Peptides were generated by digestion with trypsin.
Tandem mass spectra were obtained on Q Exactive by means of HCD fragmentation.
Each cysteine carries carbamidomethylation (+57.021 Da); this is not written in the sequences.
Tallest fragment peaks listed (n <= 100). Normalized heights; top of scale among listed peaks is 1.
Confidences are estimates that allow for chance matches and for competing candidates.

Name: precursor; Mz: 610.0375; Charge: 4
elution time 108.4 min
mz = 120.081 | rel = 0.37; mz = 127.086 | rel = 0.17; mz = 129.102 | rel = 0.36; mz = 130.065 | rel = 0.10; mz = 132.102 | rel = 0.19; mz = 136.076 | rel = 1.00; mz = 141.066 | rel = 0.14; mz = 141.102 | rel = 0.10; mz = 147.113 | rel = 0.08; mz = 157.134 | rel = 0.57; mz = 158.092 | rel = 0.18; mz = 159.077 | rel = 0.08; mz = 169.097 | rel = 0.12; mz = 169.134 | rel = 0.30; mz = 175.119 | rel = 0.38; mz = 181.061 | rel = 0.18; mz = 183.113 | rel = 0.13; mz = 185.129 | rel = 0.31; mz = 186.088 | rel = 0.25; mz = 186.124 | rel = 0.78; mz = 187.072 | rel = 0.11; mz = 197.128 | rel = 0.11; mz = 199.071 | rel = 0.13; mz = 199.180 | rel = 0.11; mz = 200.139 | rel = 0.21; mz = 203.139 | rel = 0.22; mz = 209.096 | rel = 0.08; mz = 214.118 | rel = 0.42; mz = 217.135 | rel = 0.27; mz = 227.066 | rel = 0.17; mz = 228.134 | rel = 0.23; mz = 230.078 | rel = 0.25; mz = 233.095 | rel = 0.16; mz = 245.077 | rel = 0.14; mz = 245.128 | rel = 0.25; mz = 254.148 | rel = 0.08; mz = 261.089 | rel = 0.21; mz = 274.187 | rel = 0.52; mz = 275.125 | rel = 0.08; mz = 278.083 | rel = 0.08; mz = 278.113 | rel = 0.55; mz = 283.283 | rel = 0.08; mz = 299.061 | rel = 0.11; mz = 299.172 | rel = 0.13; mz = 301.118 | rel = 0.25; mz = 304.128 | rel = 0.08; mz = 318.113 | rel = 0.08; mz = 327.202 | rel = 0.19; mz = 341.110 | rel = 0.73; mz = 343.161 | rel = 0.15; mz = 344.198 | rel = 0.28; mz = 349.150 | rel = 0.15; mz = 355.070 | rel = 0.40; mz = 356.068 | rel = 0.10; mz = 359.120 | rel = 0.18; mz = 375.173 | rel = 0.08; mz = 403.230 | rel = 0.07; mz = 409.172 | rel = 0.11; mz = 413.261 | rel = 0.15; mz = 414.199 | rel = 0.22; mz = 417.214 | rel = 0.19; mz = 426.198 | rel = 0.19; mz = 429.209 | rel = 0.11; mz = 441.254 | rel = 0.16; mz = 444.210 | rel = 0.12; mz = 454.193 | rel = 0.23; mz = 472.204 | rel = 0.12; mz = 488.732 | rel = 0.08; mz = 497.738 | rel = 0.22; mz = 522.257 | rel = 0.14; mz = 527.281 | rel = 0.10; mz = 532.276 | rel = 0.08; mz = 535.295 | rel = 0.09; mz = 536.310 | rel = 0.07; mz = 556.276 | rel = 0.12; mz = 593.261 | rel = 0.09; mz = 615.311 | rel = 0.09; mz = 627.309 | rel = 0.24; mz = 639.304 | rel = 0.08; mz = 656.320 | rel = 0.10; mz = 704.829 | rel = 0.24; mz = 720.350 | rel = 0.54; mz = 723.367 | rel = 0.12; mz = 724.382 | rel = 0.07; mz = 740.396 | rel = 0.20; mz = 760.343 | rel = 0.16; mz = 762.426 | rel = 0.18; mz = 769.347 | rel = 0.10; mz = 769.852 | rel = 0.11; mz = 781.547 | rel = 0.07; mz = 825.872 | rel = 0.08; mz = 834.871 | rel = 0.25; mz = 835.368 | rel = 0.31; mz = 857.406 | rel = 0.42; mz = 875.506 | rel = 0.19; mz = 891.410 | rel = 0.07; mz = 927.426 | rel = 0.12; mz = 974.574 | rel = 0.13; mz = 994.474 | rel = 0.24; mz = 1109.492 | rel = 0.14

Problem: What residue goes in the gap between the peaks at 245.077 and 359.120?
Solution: The separation is 114.043, consistent with asparagine (N) at residue mass 114.043.

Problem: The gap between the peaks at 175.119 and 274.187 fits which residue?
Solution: It works out to 99.068, which fits valine (V) (residue mass 99.068).

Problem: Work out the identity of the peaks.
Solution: 175.12: y1, 274.19: y2, 403.23: y3, 532.28: y4, 720.35: y6, 857.41: y7, 429.21: y7++, 994.47: y8, 497.74: y8++, 1109.49: y9, 704.83: y12++, 769.35: y13++, 834.87: y14++, 891.41: y15++, 245.08: b2, 359.12: b3, 472.20: b4, 656.32: b6, 158.09: y1-NH3, 615.31: y5-H2O, 488.73: y8-H2O++, 760.34: y13-H2O++, 825.87: y14-H2O++, 227.07: b2-H2O, 341.11: b3-H2O, 454.19: b4-H2O, 639.30: b6-NH3, 444.21: a4, 318.11: internal MEG, 343.16: internal DNL, 769.85: y13++ M+1, 835.37: y14++ M+1

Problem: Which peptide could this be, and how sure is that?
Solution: EDNLIAIMEGELDHHSTEEVR, probability 0.99

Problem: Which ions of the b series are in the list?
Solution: b2, b3, b4 and b6.

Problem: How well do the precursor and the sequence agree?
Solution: m/z (calc) = 610.0380; error = -0.7 ppm.

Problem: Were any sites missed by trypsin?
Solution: No missed cleavages.